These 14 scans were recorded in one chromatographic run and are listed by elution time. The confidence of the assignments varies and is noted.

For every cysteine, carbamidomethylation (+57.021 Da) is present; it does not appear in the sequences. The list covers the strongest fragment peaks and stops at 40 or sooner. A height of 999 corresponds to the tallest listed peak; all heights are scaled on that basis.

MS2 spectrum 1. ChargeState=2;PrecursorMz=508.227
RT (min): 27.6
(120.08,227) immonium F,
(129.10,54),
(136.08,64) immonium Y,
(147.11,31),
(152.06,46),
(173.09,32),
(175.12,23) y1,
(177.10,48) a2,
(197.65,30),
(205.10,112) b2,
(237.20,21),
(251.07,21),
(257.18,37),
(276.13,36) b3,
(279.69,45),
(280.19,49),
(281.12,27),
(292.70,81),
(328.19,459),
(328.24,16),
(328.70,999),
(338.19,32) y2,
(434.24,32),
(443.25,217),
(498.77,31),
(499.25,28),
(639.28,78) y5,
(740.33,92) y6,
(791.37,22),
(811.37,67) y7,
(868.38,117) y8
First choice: FGATGDEYR
Assignment confidence: 0.99
Molecular formula: C44H62N12O16
Monoisotopic mass: 1014.4407 Da
Share of listed intensity explained: 28%
Backbone bonds with an ion: 6 of 8
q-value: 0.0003
Taxon: Aspergillus oryzae
Observed mass: 1014.439 Da

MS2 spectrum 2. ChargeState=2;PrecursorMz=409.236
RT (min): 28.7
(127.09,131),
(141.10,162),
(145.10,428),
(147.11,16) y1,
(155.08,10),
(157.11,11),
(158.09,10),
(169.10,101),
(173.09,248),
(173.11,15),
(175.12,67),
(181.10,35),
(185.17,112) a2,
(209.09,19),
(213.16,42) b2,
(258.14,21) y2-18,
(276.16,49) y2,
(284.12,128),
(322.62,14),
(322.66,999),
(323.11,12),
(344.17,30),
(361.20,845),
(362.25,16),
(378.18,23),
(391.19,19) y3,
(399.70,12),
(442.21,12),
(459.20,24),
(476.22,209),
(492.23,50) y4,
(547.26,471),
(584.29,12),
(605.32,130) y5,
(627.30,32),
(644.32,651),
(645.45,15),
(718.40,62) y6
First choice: VLLTDEK
Assignment confidence: 0.90
Molecular formula: C36H64N8O13
Monoisotopic mass: 816.4593 Da
Share of listed intensity explained: 10%
Backbone bonds with an ion: 6 of 6
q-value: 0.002
Taxon: Aspergillus oryzae
Observed mass: 816.457 Da

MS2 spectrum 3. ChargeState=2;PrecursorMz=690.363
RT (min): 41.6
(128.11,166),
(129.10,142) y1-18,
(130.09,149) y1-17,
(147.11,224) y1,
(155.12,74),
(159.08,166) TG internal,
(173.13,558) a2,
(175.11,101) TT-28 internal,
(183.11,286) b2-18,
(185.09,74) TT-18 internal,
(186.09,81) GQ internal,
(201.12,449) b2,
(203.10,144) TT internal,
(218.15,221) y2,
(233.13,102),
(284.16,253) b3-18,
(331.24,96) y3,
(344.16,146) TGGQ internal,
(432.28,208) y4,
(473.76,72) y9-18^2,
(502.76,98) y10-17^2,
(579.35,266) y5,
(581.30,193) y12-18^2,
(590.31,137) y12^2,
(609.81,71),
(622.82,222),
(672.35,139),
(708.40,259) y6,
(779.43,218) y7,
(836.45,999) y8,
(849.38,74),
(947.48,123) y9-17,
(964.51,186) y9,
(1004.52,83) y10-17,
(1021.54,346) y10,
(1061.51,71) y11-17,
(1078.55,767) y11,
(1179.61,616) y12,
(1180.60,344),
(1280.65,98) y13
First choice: VTTGGQGAEFTLAK
Assignment confidence: 0.99
Molecular formula: C60H98N16O21
Monoisotopic mass: 1378.7092 Da
Share of listed intensity explained: 87%
Backbone bonds with an ion: 13 of 13
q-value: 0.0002
Taxon: Aspergillus oryzae
Observed mass: 1378.711 Da

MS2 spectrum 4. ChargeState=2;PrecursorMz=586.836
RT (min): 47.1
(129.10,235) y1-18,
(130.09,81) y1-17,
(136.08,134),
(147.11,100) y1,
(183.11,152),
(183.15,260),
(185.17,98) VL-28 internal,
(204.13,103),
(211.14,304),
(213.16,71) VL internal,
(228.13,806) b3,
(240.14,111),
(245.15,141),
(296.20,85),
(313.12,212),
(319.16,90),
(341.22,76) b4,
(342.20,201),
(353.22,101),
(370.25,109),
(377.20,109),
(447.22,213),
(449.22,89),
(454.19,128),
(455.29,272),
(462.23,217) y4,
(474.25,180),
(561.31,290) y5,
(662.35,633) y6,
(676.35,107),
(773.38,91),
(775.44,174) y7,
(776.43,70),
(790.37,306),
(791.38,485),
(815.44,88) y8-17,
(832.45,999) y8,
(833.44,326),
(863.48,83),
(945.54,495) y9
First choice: AGVLGITVNSNK
Assignment confidence: 0.99
Molecular formula: C50H89N15O17
Monoisotopic mass: 1171.6561 Da
Share of listed intensity explained: 49%
Backbone bonds with an ion: 7 of 11
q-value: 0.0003
Taxon: Aspergillus oryzae
Observed mass: 1171.657 Da

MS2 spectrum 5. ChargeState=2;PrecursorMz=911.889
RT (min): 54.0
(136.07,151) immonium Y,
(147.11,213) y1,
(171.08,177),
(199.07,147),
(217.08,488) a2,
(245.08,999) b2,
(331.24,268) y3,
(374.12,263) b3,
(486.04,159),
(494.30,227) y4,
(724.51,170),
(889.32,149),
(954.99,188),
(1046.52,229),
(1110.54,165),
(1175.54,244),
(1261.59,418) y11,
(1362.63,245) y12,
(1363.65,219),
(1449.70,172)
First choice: DEESTSEDAM(ox)FAYALK
Assignment confidence: 0.90
Molecular formula: C77H115N17O32S
Monoisotopic mass: 1821.7615 Da
Share of listed intensity explained: 62%
Backbone bonds with an ion: 7 of 15
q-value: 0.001
Taxon: Aspergillus oryzae
Observed mass: 1821.763 Da

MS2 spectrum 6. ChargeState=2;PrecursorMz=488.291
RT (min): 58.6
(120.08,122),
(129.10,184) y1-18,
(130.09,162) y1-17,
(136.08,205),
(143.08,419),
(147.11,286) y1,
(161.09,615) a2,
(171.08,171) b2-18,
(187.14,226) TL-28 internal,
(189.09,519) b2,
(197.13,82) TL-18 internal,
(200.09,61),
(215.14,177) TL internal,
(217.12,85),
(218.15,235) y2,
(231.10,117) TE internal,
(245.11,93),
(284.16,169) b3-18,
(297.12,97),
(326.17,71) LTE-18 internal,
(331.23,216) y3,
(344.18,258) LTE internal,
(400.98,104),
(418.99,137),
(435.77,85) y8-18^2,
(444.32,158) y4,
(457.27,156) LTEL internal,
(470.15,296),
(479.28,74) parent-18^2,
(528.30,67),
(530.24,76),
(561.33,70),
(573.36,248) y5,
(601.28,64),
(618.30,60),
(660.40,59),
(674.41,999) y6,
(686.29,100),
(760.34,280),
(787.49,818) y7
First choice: STLTELLAK
Assignment confidence: 0.99
Molecular formula: C43H78N10O15
Monoisotopic mass: 974.5648 Da
Share of listed intensity explained: 72%
Backbone bonds with an ion: 7 of 8
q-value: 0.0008
Taxon: Aspergillus oryzae
Observed mass: 974.567 Da

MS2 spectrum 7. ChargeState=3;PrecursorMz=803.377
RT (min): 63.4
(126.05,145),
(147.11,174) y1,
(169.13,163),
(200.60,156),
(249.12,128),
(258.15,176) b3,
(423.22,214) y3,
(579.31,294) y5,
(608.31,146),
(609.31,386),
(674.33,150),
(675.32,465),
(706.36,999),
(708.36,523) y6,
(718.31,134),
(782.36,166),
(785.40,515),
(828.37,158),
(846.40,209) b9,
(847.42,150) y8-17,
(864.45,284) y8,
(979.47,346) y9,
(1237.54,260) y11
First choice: TGVAEGIM(ox)APVEEEDGVEGVFEK
Assignment confidence: 0.90
Molecular formula: C103H162N24O40S
Monoisotopic mass: 2407.1101 Da
Share of listed intensity explained: 41%
Backbone bonds with an ion: 9 of 22
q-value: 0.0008
Taxon: Aspergillus oryzae
Observed mass: 2407.109 Da

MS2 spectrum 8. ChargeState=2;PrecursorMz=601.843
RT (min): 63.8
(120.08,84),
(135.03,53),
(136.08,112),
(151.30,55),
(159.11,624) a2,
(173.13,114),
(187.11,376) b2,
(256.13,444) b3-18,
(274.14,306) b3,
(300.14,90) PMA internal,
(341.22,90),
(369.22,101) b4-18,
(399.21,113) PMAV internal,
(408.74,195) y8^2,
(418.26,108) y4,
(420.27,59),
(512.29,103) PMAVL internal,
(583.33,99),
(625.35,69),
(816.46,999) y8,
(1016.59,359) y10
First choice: SVSIPMAVLASK
Assignment confidence: 0.90
Molecular formula: C53H95N13O16S
Monoisotopic mass: 1201.6740 Da
Share of listed intensity explained: 84%
Backbone bonds with an ion: 4 of 11
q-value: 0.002
Taxon: Aspergillus oryzae
Observed mass: 1201.671 Da

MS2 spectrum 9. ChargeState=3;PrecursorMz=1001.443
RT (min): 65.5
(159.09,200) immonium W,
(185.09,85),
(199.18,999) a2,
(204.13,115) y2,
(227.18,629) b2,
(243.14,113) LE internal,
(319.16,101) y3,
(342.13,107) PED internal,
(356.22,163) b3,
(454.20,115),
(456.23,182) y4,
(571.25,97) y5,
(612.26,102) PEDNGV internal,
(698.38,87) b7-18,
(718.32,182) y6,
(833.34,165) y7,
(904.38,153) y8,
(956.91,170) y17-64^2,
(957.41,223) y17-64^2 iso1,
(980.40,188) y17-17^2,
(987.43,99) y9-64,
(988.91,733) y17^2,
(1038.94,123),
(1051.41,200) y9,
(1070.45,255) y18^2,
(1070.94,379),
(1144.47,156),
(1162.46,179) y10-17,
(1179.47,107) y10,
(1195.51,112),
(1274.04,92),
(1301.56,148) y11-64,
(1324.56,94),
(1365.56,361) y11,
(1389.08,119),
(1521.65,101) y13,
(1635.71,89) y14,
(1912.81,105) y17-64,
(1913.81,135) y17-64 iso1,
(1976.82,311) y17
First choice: ILETGTTFYPEDNGVWQM(ox)ADFDHDGK
Assignment confidence: 0.99
Molecular formula: C133H188N32O46S
Monoisotopic mass: 3001.3076 Da
Share of listed intensity explained: 84%
Backbone bonds with an ion: 16 of 25
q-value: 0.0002
Taxon: Aspergillus oryzae
Observed mass: 3001.307 Da

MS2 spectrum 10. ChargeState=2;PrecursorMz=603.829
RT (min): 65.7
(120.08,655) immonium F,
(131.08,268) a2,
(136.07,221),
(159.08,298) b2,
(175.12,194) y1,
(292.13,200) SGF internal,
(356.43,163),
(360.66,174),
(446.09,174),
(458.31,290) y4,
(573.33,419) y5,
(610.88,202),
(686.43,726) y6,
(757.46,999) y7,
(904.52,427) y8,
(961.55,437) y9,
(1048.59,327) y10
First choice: GTSGFALDVLAR
Assignment confidence: 0.99
Molecular formula: C53H87N15O17
Monoisotopic mass: 1205.6404 Da
Share of listed intensity explained: 85%
Backbone bonds with an ion: 8 of 11
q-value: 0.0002
Taxon: Aspergillus oryzae
Observed mass: 1205.643 Da

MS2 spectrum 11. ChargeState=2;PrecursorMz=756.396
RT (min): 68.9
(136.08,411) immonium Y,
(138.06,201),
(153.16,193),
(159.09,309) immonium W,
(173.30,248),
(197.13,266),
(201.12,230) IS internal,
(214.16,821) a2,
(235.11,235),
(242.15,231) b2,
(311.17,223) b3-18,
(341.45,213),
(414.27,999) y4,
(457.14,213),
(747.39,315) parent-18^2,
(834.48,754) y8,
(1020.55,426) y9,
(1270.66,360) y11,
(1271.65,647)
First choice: QISYWAFTTPAVK
Assignment confidence: 0.90
Molecular formula: C73H106N16O19
Monoisotopic mass: 1510.7820 Da
Share of listed intensity explained: 70%
Backbone bonds with an ion: 4 of 12
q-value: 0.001
Taxon: Aspergillus oryzae
Observed mass: 1510.777 Da

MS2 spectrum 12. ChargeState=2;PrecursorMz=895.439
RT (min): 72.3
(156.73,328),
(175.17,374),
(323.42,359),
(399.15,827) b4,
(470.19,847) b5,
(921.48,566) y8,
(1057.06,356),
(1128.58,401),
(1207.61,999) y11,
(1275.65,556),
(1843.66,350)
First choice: (pyro)-QTADAISQAFVDGQSLR
Assignment confidence: 0.90
Molecular formula: C76H120N22O28
Monoisotopic mass: 1788.8642 Da
Share of listed intensity explained: 54%
Backbone bonds with an ion: 4 of 16
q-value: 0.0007
Taxon: Aspergillus oryzae
Observed mass: 1788.863 Da

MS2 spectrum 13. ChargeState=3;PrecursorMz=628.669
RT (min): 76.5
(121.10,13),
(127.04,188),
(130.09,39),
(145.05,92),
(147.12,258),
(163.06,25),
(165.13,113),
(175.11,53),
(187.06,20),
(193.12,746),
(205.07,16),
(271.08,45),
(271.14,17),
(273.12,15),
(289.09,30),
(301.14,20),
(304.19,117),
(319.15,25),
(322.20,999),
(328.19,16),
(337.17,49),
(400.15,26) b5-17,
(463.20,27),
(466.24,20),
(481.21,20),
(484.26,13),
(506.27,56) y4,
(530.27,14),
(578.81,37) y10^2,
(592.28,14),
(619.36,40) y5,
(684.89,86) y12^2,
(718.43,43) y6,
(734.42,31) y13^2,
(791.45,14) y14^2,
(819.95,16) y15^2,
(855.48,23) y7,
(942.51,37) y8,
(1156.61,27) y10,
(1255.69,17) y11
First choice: GSTGNVLVDVSHVLPSFR
Assignment confidence: 0.90
Molecular formula: C83H134N24O26
Monoisotopic mass: 1882.9901 Da
Share of listed intensity explained: 13%
Backbone bonds with an ion: 11 of 17
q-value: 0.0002
Taxon: Aspergillus oryzae
Observed mass: 1882.985 Da

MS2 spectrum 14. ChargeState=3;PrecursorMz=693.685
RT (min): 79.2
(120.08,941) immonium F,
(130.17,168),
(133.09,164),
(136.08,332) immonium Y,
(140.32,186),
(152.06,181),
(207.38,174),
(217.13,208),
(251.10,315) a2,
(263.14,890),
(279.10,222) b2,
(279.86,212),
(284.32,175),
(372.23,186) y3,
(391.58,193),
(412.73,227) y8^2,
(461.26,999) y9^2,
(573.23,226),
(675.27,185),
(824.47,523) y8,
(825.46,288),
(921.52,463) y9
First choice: DYLDEYLVFPPAGVQPQK
Assignment confidence: 0.60
Runners-up: other [0.40]
Observed mass: 2078.033 Da

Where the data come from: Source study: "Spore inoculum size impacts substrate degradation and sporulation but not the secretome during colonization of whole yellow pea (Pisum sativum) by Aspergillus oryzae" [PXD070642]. Organisms in this study: Lathyrus oleraceus and Aspergillus oryzae RIB40. Proteins were subjected to digestion with trypsin. Data acquired on Orbitrap Exploris 480.